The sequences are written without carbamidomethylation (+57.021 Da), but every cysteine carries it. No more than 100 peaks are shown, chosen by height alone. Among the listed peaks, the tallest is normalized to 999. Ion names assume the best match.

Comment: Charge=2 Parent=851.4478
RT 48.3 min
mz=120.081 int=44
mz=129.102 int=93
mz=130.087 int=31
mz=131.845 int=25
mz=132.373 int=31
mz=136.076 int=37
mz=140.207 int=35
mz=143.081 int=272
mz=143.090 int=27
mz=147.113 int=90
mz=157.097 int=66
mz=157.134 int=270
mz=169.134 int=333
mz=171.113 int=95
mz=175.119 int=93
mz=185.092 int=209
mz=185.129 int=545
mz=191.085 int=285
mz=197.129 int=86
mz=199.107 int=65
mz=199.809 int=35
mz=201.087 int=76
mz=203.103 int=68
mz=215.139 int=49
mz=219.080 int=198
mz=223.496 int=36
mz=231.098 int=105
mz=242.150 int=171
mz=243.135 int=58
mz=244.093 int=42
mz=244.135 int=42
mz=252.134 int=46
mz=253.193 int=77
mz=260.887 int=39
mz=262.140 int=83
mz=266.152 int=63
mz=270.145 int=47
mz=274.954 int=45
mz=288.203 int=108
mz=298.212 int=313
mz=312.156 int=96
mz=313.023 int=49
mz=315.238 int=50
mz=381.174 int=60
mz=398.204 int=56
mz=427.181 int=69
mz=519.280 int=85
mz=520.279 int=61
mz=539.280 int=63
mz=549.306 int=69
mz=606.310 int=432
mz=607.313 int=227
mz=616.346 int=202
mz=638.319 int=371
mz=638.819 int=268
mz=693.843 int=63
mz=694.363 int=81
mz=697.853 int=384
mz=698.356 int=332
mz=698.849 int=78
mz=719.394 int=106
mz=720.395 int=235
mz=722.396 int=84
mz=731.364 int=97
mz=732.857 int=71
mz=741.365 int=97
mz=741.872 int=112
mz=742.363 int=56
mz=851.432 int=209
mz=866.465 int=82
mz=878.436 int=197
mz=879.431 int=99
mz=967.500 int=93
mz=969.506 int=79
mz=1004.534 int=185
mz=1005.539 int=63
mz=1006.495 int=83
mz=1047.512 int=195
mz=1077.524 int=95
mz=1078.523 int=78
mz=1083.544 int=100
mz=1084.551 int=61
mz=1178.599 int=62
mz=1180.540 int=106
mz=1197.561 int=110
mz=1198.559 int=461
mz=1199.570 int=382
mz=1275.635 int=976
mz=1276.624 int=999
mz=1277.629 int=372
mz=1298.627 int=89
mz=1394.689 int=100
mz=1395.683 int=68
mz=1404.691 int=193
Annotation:
120.081  imm F
157.134  a2
175.119  y1
185.129  b2
252.134  int(PTA-H2O)
270.145  int(PTA)
288.203  y2
298.212  b3
398.204  int(PTAQ)
616.346  y5
638.319  y11^2
638.819  y11^2 M+1
693.843  y12-H2O^2
731.364  y6
878.436  y7
1006.495  y8
1077.524  y9
1078.523  y9 M+1
1275.635  y11
First choice: ALLQ[Deamidated]PTAQFDAQELR - 98%
Mods: deamidation on Q4
Elemental formula: C75H120N20O25
Error: +4.5 ppm
Share of listed intensity explained: 28%
From protein: Annexin A9 (ANXA9, O76027)
Residues the ladder does not order: A1-L2, P5-T6, A11-E13

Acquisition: The sample comes from Homo sapiens. For these spectra the fragmentation method was HCD.